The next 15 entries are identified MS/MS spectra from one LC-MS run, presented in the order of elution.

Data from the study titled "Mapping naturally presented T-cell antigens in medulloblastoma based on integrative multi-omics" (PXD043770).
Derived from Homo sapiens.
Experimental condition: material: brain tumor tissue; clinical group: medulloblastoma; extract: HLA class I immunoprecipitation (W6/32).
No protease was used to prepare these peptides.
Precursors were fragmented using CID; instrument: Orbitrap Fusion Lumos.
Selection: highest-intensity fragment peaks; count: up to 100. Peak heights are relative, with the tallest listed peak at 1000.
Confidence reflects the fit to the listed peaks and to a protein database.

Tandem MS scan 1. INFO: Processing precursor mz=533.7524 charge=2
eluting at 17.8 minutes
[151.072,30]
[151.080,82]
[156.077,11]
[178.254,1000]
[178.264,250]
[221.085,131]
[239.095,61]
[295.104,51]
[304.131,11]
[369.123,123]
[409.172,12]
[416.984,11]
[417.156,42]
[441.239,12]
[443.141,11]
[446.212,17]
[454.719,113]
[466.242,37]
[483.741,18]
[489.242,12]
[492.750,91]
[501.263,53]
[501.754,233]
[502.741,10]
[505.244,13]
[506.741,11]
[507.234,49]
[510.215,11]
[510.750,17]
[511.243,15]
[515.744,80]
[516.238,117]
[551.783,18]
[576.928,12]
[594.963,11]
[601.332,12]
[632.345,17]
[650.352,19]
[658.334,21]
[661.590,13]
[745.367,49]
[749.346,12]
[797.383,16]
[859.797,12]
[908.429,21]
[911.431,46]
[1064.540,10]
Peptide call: GTYSKIM(+15.99)NH
Confidence: 0.90
Close rivals: none close
Formula: C45H71N13O15S
Identified fragments: [(156.077, "y_1"), (304.131, "b_3-H2O"), (409.172, "b_4"), (417.156, "y_3"), (454.719, "y_7(2+)"), (466.242, "y_4-CH4SO"), (501.754, "p-CH4SO(2+)"), (505.244, "y_8(2+)"), (632.345, "b_6-H2O"), (650.352, "b_6"), (658.334, "y_5"), (745.367, "y_6"), (797.383, "b_7"), (908.429, "y_7"), (911.431, "b_8")]

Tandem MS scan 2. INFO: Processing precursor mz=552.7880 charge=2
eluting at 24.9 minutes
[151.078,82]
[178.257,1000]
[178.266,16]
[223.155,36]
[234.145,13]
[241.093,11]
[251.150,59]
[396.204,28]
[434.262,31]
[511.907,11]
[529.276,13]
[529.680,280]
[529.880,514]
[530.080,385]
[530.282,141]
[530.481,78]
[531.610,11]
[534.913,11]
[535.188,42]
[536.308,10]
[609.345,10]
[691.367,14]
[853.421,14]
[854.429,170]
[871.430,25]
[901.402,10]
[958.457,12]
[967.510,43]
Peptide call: HLYQESISK
Confidence: 0.90
Close rivals: none close
Formula: C49H77N13O16
Identified fragments: [(223.155, "a_2"), (234.145, "y_2"), (251.150, "b_2"), (396.204, "b_3-H2O"), (434.262, "y_4"), (691.367, "y_6"), (853.421, "b_7-H2O"), (854.429, "y_7"), (871.430, "b_7"), (958.457, "b_8"), (967.510, "y_8")]

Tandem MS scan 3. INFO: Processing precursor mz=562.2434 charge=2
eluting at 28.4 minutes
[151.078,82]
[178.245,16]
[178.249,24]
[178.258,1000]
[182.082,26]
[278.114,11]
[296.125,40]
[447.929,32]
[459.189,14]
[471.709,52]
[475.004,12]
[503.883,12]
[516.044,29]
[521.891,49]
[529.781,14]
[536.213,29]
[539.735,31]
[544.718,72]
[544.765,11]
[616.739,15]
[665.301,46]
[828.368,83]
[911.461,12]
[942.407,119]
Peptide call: HVGENQYNY
Confidence: 0.90
Close rivals: none close
Formula: C49H66N14O17
Identified fragments: [(182.082, "y_1"), (278.114, "y_2-H2O"), (296.125, "y_2"), (459.189, "y_3"), (471.709, "b_8(2+)"), (665.301, "b_6"), (828.368, "b_7"), (942.407, "b_8")]

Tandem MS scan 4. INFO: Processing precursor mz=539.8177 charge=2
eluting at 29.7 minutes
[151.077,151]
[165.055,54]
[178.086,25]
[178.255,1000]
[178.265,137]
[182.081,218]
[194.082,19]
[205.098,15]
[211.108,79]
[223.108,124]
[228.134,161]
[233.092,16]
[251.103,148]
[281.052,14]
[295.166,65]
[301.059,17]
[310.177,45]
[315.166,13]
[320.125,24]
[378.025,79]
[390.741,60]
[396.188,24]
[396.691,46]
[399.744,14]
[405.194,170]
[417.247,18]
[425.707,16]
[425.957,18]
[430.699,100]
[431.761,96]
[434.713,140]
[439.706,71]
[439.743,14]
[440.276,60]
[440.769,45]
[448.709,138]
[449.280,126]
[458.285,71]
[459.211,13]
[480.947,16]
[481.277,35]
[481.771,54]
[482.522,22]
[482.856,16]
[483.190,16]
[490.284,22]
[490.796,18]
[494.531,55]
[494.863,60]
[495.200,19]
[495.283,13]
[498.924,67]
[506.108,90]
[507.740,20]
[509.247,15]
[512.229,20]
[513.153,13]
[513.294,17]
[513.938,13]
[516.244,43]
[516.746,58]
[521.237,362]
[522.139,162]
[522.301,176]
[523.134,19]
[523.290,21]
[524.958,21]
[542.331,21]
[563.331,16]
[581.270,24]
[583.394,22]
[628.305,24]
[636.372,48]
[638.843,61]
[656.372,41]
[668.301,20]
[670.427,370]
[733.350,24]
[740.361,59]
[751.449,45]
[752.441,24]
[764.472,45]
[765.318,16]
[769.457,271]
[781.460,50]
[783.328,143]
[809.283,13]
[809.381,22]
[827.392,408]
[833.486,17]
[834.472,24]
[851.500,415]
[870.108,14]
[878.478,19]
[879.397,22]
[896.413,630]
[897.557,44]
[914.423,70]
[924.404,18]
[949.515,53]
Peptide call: VQSKVNLKY
Confidence: 0.99
Close rivals: none close
Formula: C49H83N13O14
Identified fragments: [(182.081, "y_1"), (211.108, "b_2-NH3"), (228.134, "b_2"), (310.177, "y_2"), (315.166, "b_3"), (417.247, "y_7-H2O(2+)"), (440.276, "b_8-H2O(2+)"), (440.769, "b_8-NH3(2+)"), (449.280, "b_8(2+)"), (481.277, "y_8-H2O(2+)"), (481.771, "y_8-NH3(2+)"), (490.284, "y_8(2+)"), (542.331, "b_5"), (636.372, "y_5"), (656.372, "b_6"), (751.449, "b_7-H2O"), (764.472, "y_6"), (769.457, "b_7"), (833.486, "y_7-H2O"), (834.472, "y_7-NH3"), (851.500, "y_7"), (897.557, "b_8")]
Probably mixed in: YSSSRSDLY [z=2] - b_2 251.103, y_2 295.166, b_5 581.270, b_6 668.301, y_6 740.361, b_7 783.328, y_7 827.392, b_8 896.413, y_8 914.423

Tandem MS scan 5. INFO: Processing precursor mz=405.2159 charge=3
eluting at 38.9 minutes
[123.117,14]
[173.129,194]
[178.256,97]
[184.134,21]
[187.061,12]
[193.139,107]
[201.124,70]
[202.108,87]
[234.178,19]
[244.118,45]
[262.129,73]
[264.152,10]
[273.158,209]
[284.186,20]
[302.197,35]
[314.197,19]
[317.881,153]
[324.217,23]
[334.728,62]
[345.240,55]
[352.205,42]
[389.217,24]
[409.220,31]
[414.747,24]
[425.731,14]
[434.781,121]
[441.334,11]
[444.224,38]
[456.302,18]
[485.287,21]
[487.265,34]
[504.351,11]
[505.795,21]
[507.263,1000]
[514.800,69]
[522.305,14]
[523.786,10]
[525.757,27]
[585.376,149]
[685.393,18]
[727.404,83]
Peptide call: SLYRGDIARY
Confidence: 0.90
Close rivals: none close
Formula: C54H84N16O16
Identified fragments: [(173.129, "a_2"), (201.124, "b_2"), (409.220, "y_3"), (425.731, "y_7(2+)"), (507.263, "y_8(2+)"), (522.305, "y_4")]

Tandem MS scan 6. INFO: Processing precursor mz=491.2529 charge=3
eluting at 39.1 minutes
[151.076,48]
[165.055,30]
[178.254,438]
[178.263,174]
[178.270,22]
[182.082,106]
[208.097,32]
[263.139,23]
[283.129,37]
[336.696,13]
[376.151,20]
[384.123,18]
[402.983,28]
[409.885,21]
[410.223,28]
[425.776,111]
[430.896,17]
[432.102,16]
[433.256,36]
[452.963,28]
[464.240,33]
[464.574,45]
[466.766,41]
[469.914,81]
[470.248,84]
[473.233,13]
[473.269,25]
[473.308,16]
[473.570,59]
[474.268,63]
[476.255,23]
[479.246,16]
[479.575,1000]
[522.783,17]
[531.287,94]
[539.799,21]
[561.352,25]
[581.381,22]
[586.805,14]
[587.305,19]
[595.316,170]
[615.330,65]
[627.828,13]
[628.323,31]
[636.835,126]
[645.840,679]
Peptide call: RLYKEELEQTY
Confidence: 0.99
Close rivals: none close
Formula: C66H102N16O22
Identified fragments: [(182.082, "y_1"), (283.129, "y_2"), (336.696, "b_5-H2O(2+)"), (410.223, "b_6(2+)"), (433.256, "b_3"), (466.766, "b_7(2+)"), (531.287, "b_8(2+)"), (561.352, "b_4"), (586.805, "b_9-NH3(2+)"), (587.305, "b_9-NH3(2+) isotope"), (595.316, "b_9(2+)"), (636.835, "b_10-H2O(2+)"), (645.840, "b_10(2+)")]

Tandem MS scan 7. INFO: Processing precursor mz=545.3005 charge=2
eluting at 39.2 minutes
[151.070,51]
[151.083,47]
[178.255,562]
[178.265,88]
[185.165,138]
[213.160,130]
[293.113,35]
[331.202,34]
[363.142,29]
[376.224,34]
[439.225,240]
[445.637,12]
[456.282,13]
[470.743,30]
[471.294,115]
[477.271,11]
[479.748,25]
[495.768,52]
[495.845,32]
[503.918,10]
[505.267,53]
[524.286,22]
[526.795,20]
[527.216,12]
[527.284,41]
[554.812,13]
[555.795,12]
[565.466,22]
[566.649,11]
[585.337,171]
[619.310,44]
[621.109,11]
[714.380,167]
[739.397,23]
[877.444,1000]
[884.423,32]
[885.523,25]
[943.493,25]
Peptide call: VLYENPNLK
Confidence: 0.99
Close rivals: none close
Formula: C50H80N12O15
Identified fragments: [(185.165, "a_2"), (213.160, "b_2"), (293.113, "int YE"), (376.224, "b_3"), (439.225, "y_7(2+)"), (471.294, "y_4"), (477.271, "a_4"), (495.768, "y_8(2+)"), (505.267, "b_4"), (585.337, "y_5"), (619.310, "b_5"), (714.380, "y_6"), (877.444, "y_7"), (943.493, "b_8")]

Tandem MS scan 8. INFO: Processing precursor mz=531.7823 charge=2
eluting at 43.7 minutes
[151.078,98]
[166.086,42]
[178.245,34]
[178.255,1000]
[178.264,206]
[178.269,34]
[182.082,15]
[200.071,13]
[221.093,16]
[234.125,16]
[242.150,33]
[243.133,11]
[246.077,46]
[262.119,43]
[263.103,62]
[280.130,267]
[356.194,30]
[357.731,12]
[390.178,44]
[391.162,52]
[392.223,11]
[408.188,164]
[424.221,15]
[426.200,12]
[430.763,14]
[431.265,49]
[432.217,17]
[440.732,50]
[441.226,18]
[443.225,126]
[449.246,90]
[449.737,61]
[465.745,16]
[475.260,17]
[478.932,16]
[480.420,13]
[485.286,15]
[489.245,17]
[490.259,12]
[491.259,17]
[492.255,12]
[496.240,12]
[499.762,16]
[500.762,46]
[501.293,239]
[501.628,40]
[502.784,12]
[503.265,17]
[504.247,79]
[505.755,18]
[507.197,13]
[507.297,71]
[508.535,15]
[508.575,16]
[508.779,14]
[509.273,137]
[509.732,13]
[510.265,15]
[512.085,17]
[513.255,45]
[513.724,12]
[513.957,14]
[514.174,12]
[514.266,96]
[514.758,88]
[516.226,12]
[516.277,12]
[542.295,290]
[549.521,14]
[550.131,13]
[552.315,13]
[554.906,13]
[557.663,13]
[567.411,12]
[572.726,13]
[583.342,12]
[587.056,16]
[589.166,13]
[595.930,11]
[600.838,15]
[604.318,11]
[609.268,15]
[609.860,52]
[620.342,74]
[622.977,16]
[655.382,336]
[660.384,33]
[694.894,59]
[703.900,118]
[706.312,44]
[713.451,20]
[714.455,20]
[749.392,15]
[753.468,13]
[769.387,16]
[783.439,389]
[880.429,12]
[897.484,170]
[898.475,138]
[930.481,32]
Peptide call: KANEVLQNF
Confidence: 0.99
Close rivals: none close
Formula: C47H75N13O15
Identified fragments: [(166.086, "y_1"), (262.119, "y_2-H2O"), (263.103, "y_2-NH3"), (280.130, "y_2"), (356.194, "int LQN"), (390.178, "y_3-H2O"), (391.162, "y_3-NH3"), (392.223, "b_7(2+)"), (408.188, "y_3"), (426.200, "b_4-NH3"), (440.732, "b_8-NH3(2+)"), (443.225, "b_4"), (449.246, "b_8(2+)"), (503.265, "y_4-H2O"), (504.247, "y_4-NH3"), (542.295, "b_5"), (620.342, "y_5"), (655.382, "b_6"), (749.392, "y_6"), (783.439, "b_7"), (897.484, "b_8")]

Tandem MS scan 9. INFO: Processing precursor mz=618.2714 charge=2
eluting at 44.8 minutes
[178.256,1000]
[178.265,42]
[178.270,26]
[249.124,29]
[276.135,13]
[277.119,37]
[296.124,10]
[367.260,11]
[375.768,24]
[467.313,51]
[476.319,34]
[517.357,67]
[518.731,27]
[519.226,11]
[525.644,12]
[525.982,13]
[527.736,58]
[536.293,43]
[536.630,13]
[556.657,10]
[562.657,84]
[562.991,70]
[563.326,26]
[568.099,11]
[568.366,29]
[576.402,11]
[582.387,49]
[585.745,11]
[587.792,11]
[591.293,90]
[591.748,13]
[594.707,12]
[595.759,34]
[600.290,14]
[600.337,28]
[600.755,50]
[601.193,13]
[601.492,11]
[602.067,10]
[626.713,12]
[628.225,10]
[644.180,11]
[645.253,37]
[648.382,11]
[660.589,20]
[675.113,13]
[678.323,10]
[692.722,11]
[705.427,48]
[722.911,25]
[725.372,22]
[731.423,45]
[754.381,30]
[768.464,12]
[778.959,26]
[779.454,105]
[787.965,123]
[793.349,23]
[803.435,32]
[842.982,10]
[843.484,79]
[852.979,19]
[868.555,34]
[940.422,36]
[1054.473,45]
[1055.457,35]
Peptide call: RTM(+15.99)SVSDFNY
Confidence: 0.90
Close rivals: none close
Formula: C52H78N14O19S
Identified fragments: [(296.124, "y_2"), (518.731, "b_9-H2O(2+)"), (519.226, "b_9-NH3(2+)"), (527.736, "b_9(2+)"), (591.293, "b_5"), (628.225, "y_5-NH3"), (645.253, "y_5"), (678.323, "b_6"), (793.349, "b_7"), (940.422, "b_8"), (1054.473, "b_9")]

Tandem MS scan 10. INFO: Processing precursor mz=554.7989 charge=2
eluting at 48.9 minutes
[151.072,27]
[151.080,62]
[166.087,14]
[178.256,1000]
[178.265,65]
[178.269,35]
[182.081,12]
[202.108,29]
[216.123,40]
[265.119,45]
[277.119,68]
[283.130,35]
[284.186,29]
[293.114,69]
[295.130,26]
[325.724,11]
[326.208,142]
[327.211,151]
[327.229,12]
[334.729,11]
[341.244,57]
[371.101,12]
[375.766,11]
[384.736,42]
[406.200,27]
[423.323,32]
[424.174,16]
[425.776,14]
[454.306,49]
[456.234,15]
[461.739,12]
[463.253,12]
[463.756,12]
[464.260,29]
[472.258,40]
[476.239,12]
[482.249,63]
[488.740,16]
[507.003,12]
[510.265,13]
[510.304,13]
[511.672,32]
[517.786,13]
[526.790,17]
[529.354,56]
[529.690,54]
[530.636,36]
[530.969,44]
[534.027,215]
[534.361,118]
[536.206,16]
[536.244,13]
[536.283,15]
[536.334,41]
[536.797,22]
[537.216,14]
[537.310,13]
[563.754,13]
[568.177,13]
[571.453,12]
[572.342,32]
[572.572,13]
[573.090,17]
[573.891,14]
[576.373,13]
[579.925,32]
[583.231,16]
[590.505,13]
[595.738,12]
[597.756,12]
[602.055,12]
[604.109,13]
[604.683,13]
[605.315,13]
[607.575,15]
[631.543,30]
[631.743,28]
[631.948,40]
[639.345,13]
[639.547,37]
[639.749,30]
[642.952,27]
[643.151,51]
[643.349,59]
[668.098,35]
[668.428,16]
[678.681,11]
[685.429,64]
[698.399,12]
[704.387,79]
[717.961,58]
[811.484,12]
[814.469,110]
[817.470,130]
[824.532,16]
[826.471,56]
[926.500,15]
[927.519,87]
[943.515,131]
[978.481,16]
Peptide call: KTITQIEEF
Confidence: 0.90
Close rivals: none close
Formula: C50H81N11O17
Identified fragments: [(166.087, "y_1"), (277.119, "y_2-H2O"), (295.130, "y_2"), (326.208, "b_3-NH3"), (424.174, "y_3"), (463.253, "b_8-H2O(2+)"), (463.756, "b_8-H2O(2+) isotope"), (472.258, "b_8(2+)"), (572.342, "b_5"), (685.429, "b_6"), (814.469, "b_7"), (943.515, "b_8")]

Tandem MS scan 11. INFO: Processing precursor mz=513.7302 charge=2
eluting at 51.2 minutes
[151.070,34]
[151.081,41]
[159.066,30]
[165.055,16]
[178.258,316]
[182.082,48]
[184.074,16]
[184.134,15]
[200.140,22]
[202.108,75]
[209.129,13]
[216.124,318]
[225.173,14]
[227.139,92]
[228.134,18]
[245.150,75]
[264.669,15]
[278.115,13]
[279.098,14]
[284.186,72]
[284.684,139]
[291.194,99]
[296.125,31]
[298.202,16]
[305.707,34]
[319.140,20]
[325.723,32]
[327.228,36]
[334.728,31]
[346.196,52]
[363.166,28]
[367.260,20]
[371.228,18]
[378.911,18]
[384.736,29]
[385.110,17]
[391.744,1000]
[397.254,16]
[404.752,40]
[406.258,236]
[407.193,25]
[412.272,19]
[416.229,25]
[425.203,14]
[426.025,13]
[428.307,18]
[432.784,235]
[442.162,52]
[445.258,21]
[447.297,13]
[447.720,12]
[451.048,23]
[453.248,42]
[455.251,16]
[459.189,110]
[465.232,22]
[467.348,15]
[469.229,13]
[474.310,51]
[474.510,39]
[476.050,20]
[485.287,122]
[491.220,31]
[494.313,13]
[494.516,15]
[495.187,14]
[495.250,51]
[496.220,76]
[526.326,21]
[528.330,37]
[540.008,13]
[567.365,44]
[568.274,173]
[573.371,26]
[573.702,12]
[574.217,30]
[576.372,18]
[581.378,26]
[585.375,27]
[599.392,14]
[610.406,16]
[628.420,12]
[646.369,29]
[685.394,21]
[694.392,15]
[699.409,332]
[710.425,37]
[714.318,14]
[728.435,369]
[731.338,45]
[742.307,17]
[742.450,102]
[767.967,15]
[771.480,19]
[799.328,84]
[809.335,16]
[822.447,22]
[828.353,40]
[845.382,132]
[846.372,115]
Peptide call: NIGPADYNY
Confidence: 0.90
Close rivals: none close
Formula: C46H63N11O16
Identified fragments: [(182.082, "y_1"), (200.140, "a_2"), (228.134, "b_2"), (278.115, "y_2-H2O"), (279.098, "y_2-NH3"), (296.125, "y_2"), (442.162, "y_3-NH3"), (453.248, "b_5"), (459.189, "y_3"), (568.274, "b_6"), (574.217, "y_4"), (714.318, "b_7-NH3"), (731.338, "b_7"), (742.307, "y_6"), (799.328, "y_7"), (828.353, "b_8-NH3"), (845.382, "b_8")]

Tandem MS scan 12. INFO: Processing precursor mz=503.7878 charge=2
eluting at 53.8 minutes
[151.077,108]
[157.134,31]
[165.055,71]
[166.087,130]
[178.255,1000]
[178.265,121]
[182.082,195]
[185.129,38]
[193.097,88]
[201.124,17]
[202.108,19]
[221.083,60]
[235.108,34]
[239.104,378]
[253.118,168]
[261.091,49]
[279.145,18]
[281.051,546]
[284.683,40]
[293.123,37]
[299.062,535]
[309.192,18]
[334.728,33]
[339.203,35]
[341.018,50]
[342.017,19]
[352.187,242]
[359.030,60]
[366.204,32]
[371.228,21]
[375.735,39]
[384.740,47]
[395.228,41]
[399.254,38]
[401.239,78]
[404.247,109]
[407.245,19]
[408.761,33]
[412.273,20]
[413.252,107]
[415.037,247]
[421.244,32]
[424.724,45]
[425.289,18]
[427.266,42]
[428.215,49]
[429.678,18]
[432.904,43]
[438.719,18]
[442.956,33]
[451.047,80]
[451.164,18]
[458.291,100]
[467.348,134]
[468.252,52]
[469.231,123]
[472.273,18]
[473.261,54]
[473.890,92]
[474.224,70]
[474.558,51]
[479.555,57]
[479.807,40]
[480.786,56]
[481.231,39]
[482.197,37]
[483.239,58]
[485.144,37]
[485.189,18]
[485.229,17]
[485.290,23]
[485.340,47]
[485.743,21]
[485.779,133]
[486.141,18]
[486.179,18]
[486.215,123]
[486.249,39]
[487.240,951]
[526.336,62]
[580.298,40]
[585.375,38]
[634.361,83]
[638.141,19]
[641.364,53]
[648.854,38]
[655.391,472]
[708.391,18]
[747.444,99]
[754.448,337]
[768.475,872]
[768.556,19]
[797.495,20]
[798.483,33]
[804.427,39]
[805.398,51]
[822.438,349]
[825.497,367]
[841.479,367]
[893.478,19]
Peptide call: LSGLRAGVAY
Confidence: 0.99
Close rivals: none close
Formula: C45H75N13O13
Identified fragments: [(182.082, "y_1"), (201.124, "b_2"), (235.108, "y_2-H2O"), (253.118, "y_2"), (352.187, "y_3"), (371.228, "b_4"), (404.247, "b_9-H2O(2+)"), (413.252, "b_9(2+)"), (655.391, "b_7"), (797.495, "a_9"), (825.497, "b_9"), (893.478, "y_9")]
Probably mixed in: LANKVDLSF [z=2] - y_1 166.087, b_2 185.129, y_3 366.204, b_4 427.266, y_4 481.231, b_5 526.336, y_5 580.298, b_6 641.364, y_6 708.391, b_7 754.448, y_7 822.438, b_8 841.479

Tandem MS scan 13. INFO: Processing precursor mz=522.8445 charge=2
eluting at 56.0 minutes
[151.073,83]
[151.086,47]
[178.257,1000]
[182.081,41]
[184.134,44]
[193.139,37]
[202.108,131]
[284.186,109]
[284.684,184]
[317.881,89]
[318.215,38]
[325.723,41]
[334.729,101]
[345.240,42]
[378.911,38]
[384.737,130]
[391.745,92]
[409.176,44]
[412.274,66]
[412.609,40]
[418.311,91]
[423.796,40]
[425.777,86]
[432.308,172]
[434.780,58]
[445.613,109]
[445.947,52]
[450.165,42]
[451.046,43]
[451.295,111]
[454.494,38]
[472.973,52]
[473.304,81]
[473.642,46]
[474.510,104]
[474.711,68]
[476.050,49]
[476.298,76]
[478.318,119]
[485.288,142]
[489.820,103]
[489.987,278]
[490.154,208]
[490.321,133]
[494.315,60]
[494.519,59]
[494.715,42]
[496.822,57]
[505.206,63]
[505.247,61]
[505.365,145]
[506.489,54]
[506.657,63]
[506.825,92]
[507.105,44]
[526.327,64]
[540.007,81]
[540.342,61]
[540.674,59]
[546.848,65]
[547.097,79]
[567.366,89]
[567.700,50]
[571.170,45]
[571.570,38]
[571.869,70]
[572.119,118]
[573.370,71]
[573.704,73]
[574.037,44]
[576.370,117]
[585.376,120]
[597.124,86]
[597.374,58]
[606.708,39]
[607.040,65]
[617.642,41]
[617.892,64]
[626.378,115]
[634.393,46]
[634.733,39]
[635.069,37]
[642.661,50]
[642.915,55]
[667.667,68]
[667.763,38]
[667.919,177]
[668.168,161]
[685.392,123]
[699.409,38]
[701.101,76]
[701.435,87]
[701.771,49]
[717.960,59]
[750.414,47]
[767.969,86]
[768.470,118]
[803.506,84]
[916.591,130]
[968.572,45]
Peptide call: KLGKLPLLY
Confidence: 0.85
Close rivals: none close
Formula: C52H89N11O11
Identified fragments: [(182.081, "y_1"), (423.796, "b_8-NH3(2+)"), (432.308, "b_8(2+)"), (803.506, "y_7"), (916.591, "y_8")]

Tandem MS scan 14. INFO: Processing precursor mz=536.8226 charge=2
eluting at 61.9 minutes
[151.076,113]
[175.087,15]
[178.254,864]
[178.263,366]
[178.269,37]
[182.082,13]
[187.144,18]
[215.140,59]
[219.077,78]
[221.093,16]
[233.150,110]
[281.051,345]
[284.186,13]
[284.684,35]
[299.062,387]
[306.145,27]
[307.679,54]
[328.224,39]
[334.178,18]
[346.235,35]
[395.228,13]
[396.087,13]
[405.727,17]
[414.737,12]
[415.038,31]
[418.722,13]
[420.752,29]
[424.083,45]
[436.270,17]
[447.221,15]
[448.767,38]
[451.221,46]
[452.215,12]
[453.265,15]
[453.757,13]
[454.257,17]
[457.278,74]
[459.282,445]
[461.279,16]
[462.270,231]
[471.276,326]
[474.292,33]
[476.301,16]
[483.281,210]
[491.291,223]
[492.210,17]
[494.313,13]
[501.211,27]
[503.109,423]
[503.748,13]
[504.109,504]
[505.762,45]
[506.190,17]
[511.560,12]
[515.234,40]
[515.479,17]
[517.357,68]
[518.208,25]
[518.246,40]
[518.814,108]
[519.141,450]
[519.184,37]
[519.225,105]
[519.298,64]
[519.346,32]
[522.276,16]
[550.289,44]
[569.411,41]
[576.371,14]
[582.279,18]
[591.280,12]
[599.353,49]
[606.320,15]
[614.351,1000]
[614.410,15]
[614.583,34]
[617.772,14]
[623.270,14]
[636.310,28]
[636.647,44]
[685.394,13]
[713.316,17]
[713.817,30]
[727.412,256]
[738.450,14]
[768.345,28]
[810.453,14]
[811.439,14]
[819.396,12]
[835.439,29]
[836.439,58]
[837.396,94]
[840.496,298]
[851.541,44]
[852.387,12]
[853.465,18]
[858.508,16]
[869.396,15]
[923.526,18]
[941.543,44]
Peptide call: LTDRLQLTL
Confidence: 0.98
Close rivals: none close
Formula: C47H85N13O15
Identified fragments: [(187.144, "a_2"), (215.140, "b_2"), (233.150, "y_2"), (328.224, "y_3-H2O"), (346.235, "y_3"), (420.752, "b_7(2+)"), (462.270, "b_8-H2O(2+)"), (471.276, "b_8(2+)"), (474.292, "y_4"), (599.353, "b_5"), (727.412, "b_6"), (840.496, "b_7"), (858.508, "y_7"), (923.526, "b_8-H2O"), (941.543, "b_8")]

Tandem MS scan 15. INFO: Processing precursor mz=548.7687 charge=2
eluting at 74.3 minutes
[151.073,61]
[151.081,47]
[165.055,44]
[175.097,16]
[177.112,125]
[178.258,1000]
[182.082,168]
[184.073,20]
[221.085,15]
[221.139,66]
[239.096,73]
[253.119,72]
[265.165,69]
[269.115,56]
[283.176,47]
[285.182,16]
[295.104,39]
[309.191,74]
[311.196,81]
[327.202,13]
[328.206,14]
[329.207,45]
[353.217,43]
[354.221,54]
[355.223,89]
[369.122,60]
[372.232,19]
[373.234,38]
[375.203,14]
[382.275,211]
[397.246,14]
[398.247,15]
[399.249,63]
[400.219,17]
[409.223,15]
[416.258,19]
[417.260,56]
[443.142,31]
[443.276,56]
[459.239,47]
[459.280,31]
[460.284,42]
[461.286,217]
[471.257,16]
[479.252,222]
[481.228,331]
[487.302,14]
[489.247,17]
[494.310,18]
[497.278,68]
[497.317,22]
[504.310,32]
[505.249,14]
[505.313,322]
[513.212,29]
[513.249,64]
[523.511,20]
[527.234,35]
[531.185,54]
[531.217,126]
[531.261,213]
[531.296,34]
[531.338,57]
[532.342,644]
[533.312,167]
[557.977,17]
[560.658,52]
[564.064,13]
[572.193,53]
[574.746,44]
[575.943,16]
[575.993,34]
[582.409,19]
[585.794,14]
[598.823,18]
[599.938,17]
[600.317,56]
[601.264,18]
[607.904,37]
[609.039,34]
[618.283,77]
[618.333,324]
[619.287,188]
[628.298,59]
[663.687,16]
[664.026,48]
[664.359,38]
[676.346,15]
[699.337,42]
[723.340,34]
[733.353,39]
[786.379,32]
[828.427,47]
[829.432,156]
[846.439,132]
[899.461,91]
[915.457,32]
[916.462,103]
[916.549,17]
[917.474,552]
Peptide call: NLFGGEPLSY
Confidence: 0.90
Close rivals: none close
Formula: C51H73N11O16
Identified fragments: [(182.082, "y_1"), (269.115, "y_2"), (375.203, "b_3"), (479.252, "y_4"), (489.247, "b_5"), (601.264, "b_6-NH3"), (828.427, "b_8"), (915.457, "b_9")]